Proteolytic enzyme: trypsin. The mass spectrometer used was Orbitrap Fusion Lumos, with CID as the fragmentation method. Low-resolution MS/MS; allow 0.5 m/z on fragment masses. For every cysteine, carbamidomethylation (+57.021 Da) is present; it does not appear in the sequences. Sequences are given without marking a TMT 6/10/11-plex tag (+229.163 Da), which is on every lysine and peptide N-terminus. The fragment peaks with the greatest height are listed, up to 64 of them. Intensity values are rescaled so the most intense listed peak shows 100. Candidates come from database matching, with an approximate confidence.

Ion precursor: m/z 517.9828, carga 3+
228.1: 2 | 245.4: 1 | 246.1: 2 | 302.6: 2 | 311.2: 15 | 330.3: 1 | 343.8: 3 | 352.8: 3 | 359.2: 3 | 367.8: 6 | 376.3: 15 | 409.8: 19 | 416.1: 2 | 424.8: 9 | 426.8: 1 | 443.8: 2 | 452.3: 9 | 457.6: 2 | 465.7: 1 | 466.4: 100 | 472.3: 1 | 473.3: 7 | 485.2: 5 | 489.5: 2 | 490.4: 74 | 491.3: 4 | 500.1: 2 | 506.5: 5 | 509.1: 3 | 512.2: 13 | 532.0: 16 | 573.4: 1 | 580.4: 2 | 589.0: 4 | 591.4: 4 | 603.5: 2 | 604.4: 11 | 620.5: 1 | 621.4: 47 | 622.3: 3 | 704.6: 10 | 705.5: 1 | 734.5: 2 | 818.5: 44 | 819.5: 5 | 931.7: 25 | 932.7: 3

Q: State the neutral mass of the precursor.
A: M = (m/z − 1.00728) × 3 = 1550.927 Da.

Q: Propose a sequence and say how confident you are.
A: {"FLTINIMNK": "99%"}

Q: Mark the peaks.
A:
y3^2	311.2
b4-H2O^2	343.8
b4^2	352.8
y4^2	367.8
y1	376.3
b5^2	409.8
y5^2	424.8
b6^2	466.4
y2 or b2	490.4
precursor-H2O^3	512.2
y7^2 or b7^2	532.0
b3	591.4
y3-NH3	604.4
y3	621.4
y3 13C	622.3
b4	704.6
b4 13C	705.5
y4	734.5
b5	818.5
b5 13C	819.5
b6	931.7
b6 13C	932.7

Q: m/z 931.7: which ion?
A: m/z 931.7 corresponds to b6, i.e. the first 6 residues (FLTINI), charge 1+.

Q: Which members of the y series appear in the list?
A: y1, y3, y4 and y5.

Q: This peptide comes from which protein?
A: Prolyl endopeptidase-like (PREPL, Q4J6C6), residues 264 to 272.

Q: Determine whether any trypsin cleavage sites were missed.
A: There are none.